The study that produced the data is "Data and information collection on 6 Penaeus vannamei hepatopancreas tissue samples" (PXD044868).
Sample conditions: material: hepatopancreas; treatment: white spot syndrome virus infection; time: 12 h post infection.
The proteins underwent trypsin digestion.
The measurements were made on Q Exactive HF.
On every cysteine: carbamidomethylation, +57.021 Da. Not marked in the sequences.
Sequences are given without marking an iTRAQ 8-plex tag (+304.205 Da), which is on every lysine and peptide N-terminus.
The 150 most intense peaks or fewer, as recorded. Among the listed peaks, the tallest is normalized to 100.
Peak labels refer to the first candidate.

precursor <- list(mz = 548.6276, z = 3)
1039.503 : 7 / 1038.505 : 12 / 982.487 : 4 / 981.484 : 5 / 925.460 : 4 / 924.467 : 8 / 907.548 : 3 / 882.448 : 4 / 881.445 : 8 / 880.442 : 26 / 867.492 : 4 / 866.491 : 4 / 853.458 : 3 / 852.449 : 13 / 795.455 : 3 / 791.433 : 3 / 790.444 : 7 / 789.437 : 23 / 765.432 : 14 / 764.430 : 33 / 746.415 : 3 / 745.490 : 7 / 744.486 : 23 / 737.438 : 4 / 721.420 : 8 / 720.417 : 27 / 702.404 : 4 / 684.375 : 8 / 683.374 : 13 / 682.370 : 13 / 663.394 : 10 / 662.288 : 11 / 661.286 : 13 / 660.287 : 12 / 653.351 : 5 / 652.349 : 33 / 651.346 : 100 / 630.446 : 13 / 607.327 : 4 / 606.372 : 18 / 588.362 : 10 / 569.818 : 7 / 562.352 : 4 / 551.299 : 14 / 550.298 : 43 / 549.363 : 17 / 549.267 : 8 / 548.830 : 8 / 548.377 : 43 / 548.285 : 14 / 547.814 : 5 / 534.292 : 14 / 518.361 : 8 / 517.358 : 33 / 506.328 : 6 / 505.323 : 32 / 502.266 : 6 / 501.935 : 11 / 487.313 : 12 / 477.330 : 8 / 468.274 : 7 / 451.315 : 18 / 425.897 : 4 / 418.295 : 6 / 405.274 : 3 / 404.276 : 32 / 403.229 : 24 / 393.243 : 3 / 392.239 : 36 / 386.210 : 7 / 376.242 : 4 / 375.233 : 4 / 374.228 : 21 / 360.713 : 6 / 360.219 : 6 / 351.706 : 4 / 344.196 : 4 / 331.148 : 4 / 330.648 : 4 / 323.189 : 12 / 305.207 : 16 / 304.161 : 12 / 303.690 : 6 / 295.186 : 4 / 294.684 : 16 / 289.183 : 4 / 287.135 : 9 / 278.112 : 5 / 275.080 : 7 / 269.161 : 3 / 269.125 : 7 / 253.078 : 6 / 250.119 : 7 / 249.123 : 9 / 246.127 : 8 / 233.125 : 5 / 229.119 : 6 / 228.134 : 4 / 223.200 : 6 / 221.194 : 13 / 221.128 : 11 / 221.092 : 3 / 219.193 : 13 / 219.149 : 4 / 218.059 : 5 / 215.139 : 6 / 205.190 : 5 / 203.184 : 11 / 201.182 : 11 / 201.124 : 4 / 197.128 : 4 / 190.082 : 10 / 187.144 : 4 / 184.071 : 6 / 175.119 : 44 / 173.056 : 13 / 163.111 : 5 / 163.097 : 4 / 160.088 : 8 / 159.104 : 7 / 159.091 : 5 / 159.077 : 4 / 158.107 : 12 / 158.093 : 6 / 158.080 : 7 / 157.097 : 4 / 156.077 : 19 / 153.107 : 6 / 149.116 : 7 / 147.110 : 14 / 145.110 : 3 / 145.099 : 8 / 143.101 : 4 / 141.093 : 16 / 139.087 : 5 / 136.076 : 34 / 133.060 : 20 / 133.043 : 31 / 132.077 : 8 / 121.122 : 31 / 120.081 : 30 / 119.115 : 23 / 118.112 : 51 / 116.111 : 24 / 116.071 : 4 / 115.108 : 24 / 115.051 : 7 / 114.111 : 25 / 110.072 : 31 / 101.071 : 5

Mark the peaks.
114.111 [tag reporter], 115.108 [tag reporter], 116.111 [tag reporter], 118.112 [tag reporter], 119.115 [tag reporter], 121.122 [tag reporter], 133.043 [immonium C(cam)], 158.093 [y1-NH3], 175.119 [y1], 275.080 [int GGC], 287.135 [y2-NH3], 304.161 [y2], 386.210 [y3-NH3], 392.239 [b1], 393.243 [b1 isotope], 403.229 [y3], 477.330 [a2], 487.313 [b2-H2O], 505.323 [b2], 506.328 [b2 isotope], 550.298 [y4], 551.299 [y4 isotope], 588.362 [b3-H2O], 606.372 [b3], 651.346 [y5], 652.349 [y5 isotope], 653.351 [y5 2nd isotope], 663.394 [b4], 702.404 [b5-H2O], 720.417 [b5], 721.420 [b5 isotope], 746.415 [y6-H2O], 764.430 [y6], 765.432 [y6 isotope], 852.449 [a6], 853.458 [a6 isotope], 880.442 [b6], 881.445 [b6 isotope], 882.448 [b6 2nd isotope], 924.467 [y7], 981.484 [y8], 982.487 [y8 isotope], 1038.505 [y9], 1039.503 [y9 isotope]

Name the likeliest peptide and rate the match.
SLTGGCITFVER [very strong, 99%]

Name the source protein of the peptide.
Metalloendopeptidase (C7M84_021846, A0A423S926), residues 97 to 108.

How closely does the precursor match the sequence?
-2.8 ppm, based on a calculated m/z of 548.6291.